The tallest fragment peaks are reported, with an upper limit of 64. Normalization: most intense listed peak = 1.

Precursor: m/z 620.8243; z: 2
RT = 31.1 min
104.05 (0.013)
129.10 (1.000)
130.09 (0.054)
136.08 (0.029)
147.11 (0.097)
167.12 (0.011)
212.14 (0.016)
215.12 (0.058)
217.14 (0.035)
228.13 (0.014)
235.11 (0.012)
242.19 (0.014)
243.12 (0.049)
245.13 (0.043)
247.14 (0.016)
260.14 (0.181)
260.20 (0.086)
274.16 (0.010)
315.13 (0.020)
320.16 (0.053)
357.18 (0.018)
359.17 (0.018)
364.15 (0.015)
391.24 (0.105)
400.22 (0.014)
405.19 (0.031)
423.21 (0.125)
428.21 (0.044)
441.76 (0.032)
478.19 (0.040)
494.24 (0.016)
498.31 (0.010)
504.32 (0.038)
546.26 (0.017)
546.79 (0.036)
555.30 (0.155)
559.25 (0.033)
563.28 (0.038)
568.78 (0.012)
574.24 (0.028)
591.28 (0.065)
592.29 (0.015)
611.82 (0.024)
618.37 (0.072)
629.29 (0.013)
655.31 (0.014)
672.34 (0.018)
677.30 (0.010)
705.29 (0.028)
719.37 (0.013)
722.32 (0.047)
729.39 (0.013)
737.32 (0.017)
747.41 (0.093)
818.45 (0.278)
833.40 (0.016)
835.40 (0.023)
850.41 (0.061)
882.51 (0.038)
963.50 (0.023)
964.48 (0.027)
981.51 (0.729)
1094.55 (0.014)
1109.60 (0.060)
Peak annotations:
147.11: y1 +K
260.20: y2 +L
391.24: y3 +M
504.32: y4 +I
618.37: y5 +N
747.41: y6 +E
818.45: y7 +A
981.51: y8 +Y
1109.60: y9 +K
555.30: y9++
260.14: b2 +MK
423.21: b3 +Y
494.24: b4 +A
850.41: b7 +ENI
1094.55: b9 +ML
129.10: y1-H2O
130.09: y1-NH3
242.19: y2-H2O
729.39: y6-H2O
963.50: y8-H2O
964.48: y8-NH3
546.79: y9-NH3++
243.12: b2-NH3
405.19: b3-H2O
611.82: precursor-H2O++
217.14: int. IM-CO
228.13: int. NI
235.11: int. YA
245.13: int. IM
315.13: int. AEN
357.18: int. ENI
359.17: int. NIM
364.15: int. YAE
428.21: int. AENI
478.19: int. YAEN
104.05: imm(M)
136.08: imm(Y)
Assignment: MKYAENIMLK
Confidence: near certain
Chemical formula: C55H93N13O15S2; Calculated mass: 1239.6356 Da; Mass error: -1.2 ppm; Bond coverage: 9 of 9; Measured neutral mass: 1239.634 Da; Stretches of unproven order: none

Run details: Experimental condition: run type: standard. Ion dissociation was performed by HCD. No biological sample was used; the peptides were synthesised.